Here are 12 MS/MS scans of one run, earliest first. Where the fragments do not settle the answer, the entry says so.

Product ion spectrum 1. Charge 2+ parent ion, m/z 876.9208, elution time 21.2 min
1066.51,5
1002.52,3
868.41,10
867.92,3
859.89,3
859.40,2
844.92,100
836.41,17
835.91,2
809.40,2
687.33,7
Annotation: 1066.51 = y7, 687.33 = b4, 1002.52 = y7-CH4SO, 844.92 = prec-CH4SO++, 867.92 = prec-H2O++, 868.41 = prec-NH3++
First choice: (tmt)-NNNDNNM(ox)NSNK(tmt) - 0.60

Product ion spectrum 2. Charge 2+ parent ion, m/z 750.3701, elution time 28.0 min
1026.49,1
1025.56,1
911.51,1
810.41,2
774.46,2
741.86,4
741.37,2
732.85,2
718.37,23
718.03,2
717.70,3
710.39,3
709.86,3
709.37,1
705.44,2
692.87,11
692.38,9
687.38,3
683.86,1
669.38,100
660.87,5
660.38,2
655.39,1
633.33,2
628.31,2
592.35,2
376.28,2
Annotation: 376.28 = y1, 592.35 = y3, 705.44 = y4, 628.31 = b3, 774.46 = y5-H3PO4, 911.51 = y6-H3PO4, 1025.56 = y7-H3PO4, 810.41 = b5-H3PO4, 1026.49 = b7-H3PO4, 718.37 = prec-CH4SO++, 741.37 = prec-H2O++, 741.86 = prec-NH3++
First choice: (tmt)-M(ox)NHS(ph)ISEK(tmt) - 0.90
Order not fixed by the main ion series: M1-H3, S6-E7

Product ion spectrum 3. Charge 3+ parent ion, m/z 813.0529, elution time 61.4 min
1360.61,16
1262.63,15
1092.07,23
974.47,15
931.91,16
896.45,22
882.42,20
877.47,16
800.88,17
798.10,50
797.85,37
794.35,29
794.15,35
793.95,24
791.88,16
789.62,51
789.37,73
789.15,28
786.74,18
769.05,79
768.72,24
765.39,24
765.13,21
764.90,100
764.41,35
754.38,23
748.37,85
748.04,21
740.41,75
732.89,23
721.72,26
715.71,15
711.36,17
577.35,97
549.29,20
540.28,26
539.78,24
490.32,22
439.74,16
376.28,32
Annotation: 376.28 = y1, 490.32 = y2, 577.35 = y3, 740.41 = y4, 877.47 = y5, 539.78 = y7++, 549.29 = b3-H3PO4, 540.28 = y7++ isotope
First choice: (tmt)-YSS(ph)IQEINDNSHYSNK(tmt) - 0.55; or (tmt)-YS(ph)SIQEINDNSHYSNK(tmt) - 0.30
Too few site-determining ions to place the modification firmly.

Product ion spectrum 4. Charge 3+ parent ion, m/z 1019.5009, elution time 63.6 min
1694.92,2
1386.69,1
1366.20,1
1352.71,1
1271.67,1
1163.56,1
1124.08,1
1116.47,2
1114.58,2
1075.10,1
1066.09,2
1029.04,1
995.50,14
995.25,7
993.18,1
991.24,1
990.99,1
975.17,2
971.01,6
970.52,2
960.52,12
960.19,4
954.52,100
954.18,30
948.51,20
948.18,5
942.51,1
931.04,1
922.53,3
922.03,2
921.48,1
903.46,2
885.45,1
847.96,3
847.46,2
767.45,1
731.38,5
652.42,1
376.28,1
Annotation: 376.28 = y1, 1116.47 = y7, 1163.56 = y13++, 731.38 = b5, 971.01 = b11++, 903.46 = y6-H3PO4, 1114.58 = y13-H3PO4++, 922.03 = b11-H3PO4++, 922.53 = b11-H3PO4++ isotope
First choice: (tmt)-SLGEDNK(tmt)S(ph)VK(tmt)DDES(ph)EAEK(tmt) - 0.60

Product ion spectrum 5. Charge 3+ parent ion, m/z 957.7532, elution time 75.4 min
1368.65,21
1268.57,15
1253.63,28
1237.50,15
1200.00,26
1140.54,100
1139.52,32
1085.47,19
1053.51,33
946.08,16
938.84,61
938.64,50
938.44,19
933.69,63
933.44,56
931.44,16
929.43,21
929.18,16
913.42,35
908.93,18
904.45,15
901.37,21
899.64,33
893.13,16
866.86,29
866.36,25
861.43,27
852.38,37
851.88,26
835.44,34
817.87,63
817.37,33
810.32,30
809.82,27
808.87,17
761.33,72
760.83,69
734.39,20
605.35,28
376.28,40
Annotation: 376.28 = y1, 605.35 = y3, 734.39 = y4, 835.44 = y5, 1053.51 = y7, 1140.54 = y8, 1253.63 = y9, 1368.65 = y10, 817.87 = y12++, 1237.50 = b8, 809.82 = b11++, 866.36 = b12++, 904.45 = y6-H2O, 808.87 = y12-H2O++, 861.43 = b6-H3PO4, 1139.52 = b8-H3PO4, 1268.57 = b9-H3PO4, 760.83 = b11-H3PO4++, 817.37 = b12-H3PO4++, 761.33 = b11-H3PO4++ isotope, 810.32 = b11++ isotope, 866.86 = b12++ isotope
First choice: (tmt)-YQGS(ph)VDYDEHDISMSTENDK(tmt) - 0.99
Order not fixed by the main ion series: Y1-D8, E9-H10, M14-S15, N18-D19

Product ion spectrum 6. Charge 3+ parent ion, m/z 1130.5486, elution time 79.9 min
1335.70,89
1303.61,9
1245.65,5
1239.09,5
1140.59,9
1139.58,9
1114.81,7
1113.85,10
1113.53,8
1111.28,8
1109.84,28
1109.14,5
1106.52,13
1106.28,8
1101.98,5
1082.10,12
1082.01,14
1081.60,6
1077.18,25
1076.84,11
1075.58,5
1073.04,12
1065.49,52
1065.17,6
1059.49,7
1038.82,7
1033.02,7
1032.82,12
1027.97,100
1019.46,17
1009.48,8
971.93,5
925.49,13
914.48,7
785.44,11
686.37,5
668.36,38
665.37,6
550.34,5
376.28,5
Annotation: 376.28 = y1, 550.34 = y3, 665.37 = y4, 925.49 = y6, 1139.58 = y8, 1335.70 = y10, 668.36 = y10++, 686.37 = b4, 785.44 = b5, 914.48 = b6, 1075.58 = y8-CH4SO, 1140.59 = y8 isotope
First choice: (tmt)-NNEVVENNNNDNNNNIPVDVM(ox)IDSSK(tmt) - 0.90
Order not fixed by the main ion series: N1-V4, N7-I16, P17-V18, D19-V20, M21-I22

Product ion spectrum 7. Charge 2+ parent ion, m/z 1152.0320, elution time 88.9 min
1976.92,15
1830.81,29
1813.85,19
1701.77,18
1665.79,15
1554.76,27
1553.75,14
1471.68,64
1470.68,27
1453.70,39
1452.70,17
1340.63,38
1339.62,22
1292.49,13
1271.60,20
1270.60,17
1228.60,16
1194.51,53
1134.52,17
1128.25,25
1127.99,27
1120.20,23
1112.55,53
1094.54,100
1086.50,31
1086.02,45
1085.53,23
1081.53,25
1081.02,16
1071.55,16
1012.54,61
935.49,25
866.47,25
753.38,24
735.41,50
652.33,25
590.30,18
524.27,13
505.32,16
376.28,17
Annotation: 376.28 = y1, 505.32 = y2, 735.41 = y4, 1270.60 = y8, 524.27 = b2, 652.33 = b3, 753.38 = b4, 866.47 = b5, 1339.62 = y9-H3PO4, 1452.70 = y10-H3PO4, 1553.75 = y11-H3PO4, 935.49 = b6-H3PO4, 1470.68 = b10-H3PO4, 1271.60 = y8 isotope
First choice: (tmt)-YMQTLS(ph)YEQDTEEK(tmt) - 0.99
Order not fixed by the main ion series: Y1-M2, Y7-D10, T11-E12

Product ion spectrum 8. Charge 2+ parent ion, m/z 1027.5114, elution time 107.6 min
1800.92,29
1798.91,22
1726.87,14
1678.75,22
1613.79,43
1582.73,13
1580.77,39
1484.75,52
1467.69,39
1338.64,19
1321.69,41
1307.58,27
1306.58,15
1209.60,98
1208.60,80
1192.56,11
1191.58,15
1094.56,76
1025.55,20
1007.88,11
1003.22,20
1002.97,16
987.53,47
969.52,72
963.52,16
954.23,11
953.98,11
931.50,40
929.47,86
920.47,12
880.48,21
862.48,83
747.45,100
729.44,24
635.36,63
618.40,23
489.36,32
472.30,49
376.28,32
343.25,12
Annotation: 376.28 = y1, 489.36 = y2, 618.40 = y3, 747.45 = y4, 1306.58 = y8, 1582.73 = y10, 343.25 = b1, 472.30 = b2, 635.36 = b3, 862.48 = b5, 1025.55 = b6, 1192.56 = b7, 1307.58 = b8, 1678.75 = b11, 729.44 = y4-H2O, 931.50 = y6-H3PO4, 1208.60 = y8-H3PO4, 1321.69 = y9-H3PO4, 1484.75 = y10-H3PO4, 1613.79 = y11-H3PO4, 1094.56 = b7-H3PO4, 1209.60 = b8-H3PO4, 1338.64 = b9-H3PO4, 1467.69 = b10-H3PO4, 1580.77 = b11-H3PO4
First choice: (tmt)-IEYINYS(ph)DEEIK(tmt) - 0.99
Order not fixed by the main ion series: none

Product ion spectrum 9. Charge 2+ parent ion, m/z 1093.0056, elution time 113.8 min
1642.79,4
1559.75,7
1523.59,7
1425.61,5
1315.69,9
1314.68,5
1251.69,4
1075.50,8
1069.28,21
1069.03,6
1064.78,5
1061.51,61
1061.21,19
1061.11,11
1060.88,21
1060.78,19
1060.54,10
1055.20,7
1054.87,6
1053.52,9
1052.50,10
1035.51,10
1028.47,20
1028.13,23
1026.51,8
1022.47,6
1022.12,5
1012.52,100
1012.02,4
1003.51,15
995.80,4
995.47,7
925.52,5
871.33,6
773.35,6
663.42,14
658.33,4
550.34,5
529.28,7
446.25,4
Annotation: 550.34 = y3, 663.42 = y4, 925.52 = y6, 1314.68 = y9, 446.25 = b2, 871.33 = b5, 529.28 = b3-H3PO4, 658.33 = b4-H3PO4, 773.35 = b5-H3PO4
First choice: (tmt)-TDT(ph)EDM(ox)EIFDISSK(tmt) - 0.90
Order not fixed by the main ion series: T1-D2, T3-D5, M6-I8, F9-D10, S12-K14

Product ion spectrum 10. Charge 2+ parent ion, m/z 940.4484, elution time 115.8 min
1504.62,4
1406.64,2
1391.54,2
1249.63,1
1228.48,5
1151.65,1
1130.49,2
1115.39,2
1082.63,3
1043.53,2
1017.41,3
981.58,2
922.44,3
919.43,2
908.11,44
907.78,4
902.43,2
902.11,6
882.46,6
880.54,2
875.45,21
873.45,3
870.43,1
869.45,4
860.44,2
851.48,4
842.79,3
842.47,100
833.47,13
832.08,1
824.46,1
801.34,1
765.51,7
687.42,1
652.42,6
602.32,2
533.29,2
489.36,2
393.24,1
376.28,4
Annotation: 376.28 = y1, 489.36 = y2, 652.42 = y3, 765.51 = y4, 880.54 = y5, 981.58 = y6, 1082.63 = y7, 1249.63 = y8, 393.24 = b1, 1115.39 = b7, 1228.48 = b8, 1391.54 = b9, 1504.62 = b10, 1151.65 = y8-H3PO4, 533.29 = b3-H3PO4, 801.34 = b5-H3PO4, 1017.41 = b7-H3PO4, 1130.49 = b8-H3PO4, 1406.64 = b10-H3PO4
First choice: (tmt)-YAS(ph)S(ph)TTDIYIK(tmt) - 0.95
Order not fixed by the main ion series: A2-S3

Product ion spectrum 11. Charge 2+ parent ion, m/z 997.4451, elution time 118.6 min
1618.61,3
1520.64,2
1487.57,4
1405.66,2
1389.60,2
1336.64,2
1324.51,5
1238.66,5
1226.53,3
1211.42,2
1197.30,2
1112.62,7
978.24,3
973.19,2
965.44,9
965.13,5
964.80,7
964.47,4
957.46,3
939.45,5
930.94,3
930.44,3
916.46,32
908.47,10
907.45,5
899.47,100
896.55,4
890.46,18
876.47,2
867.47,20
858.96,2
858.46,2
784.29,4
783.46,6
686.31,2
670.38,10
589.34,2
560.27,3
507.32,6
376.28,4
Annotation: 376.28 = y1, 507.32 = y2, 670.38 = y3, 783.46 = y4, 896.55 = y5, 1112.62 = y7, 1336.64 = y9, 1211.42 = b8, 1324.51 = b9, 1487.57 = b10, 1618.61 = b11, 1238.66 = y9-H3PO4, 1405.66 = y10-H3PO4, 560.27 = b3-H3PO4, 784.29 = b5-H3PO4, 1226.53 = b9-H3PO4, 1389.60 = b10-H3PO4, 1520.64 = b11-H3PO4, 965.44 = prec-CH4SO++
First choice: (tmt)-NM(ox)S(ph)GS(ph)SELLYMK(tmt) - 0.98
Order not fixed by the main ion series: N1-S3, G4-S5, S6-E7

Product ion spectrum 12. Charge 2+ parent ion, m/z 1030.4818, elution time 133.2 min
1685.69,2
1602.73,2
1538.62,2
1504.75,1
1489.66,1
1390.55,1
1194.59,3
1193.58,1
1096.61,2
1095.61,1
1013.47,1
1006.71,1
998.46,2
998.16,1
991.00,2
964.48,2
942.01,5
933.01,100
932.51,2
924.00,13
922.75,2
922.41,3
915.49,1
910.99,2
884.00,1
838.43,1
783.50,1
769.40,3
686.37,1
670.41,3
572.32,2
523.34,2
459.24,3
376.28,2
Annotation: 376.28 = y1, 523.34 = y2, 670.41 = y3, 783.50 = y4, 1193.58 = y7, 459.24 = b2, 572.32 = b3, 686.37 = b4, 1390.55 = b9, 1095.61 = y7-H3PO4, 769.40 = b5-H3PO4
First choice: (tmt)-NDINT(ph)S(ph)NEIFFK(tmt) - 0.90
Order not fixed by the main ion series: N1-D2, S6-E8

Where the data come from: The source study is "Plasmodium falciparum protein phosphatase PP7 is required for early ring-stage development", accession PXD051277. Sample origin: Plasmodium falciparum 3D7. The study examines the role of the calcium-dependent phosphatase PP7 in asexual blood-stage Plasmodium falciparum using a rapamycin-inducible DiCre gene disruption line. Schizonts from vehicle (DMSO) and rapamycin-treated PP7-HA:loxP parasites (five replicates each) were pooled into one TMT10plex set for phosphoproteomics, so each run mixes both conditions. Sample conditions: strain: 3D7 DiCre PP7-HA:loxP; material: schizonts (saponin-lysed parasite pellet); medium: RPMI 1640 with Albumax II in human erythrocytes; extract: SMOAC phosphopeptide enrichment, basic reversed-phase fractionation; tmt channels: vehicle (DMSO) vs rapamycin-induced PP7 disruption, 5 each; fraction: fraction 4. Proteins were digested with trypsin. Acquisition: CID on Orbitrap Eclipse.